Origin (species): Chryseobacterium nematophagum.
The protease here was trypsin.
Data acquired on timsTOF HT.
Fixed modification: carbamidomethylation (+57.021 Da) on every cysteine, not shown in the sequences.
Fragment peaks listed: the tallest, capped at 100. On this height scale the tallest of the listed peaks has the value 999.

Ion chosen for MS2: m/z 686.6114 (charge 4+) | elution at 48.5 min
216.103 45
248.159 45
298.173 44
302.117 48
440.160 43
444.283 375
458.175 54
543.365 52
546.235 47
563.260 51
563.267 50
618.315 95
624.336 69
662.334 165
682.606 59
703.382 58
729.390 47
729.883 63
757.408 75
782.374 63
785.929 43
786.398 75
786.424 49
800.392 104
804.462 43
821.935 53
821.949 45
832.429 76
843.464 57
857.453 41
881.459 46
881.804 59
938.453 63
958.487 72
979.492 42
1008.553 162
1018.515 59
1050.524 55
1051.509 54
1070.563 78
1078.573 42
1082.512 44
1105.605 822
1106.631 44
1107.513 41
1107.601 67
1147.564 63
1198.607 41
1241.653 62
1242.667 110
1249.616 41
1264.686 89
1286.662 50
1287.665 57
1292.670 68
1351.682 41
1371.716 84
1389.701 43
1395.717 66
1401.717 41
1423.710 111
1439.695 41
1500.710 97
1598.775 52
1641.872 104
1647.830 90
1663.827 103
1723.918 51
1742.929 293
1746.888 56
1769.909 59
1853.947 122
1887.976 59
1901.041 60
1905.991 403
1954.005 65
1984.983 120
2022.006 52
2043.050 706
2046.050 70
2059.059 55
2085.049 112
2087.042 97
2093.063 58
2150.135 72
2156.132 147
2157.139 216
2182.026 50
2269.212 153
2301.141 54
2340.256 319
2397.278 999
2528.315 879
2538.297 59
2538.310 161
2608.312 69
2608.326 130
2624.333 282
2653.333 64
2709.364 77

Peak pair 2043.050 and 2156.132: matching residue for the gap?
The spacing comes out at 113.082. That corresponds to leucine or isoleucine (L/I), residue mass 113.084.

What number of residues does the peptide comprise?
The peptide is 25 residues long.

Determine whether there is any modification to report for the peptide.
No, there is none to report.

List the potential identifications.
  TNMGAIIHYTAINTHPGFFNVPVTK: 99%

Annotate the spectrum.
y2 at 248.159; y4 at 444.283; b5-NH3 at 458.175; int. PGFFN at 563.260; int. PGFFNV at 662.334; y14++ at 785.929; y14++ iso1 at 786.424; y7 at 804.462; y24+++ at 881.459; y9 at 1008.553; y19++ at 1078.573; y10 at 1105.605; y11 at 1242.667; b12 at 1286.662; b12 iso1 at 1287.665; y15 at 1641.872; y16 at 1742.929; y17-H2O at 1887.976; y17 at 1905.991; y18 at 2043.050; y19 at 2156.132; y19 iso1 at 2157.139; y20 at 2269.212; y21 at 2340.256; y22 at 2397.278; y23 at 2528.315; y24-H2O at 2624.333

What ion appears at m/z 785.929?
The signal at m/z 785.929 corresponds to y14++, namely the last 14 residues (INTHPGFFNVPVTK), charge 2+.

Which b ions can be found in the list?
b12.

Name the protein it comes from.
Thiol-activated cytolysin (D1632_06860, A0A3M7LD21), residues 350 to 374.

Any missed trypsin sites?
There are none.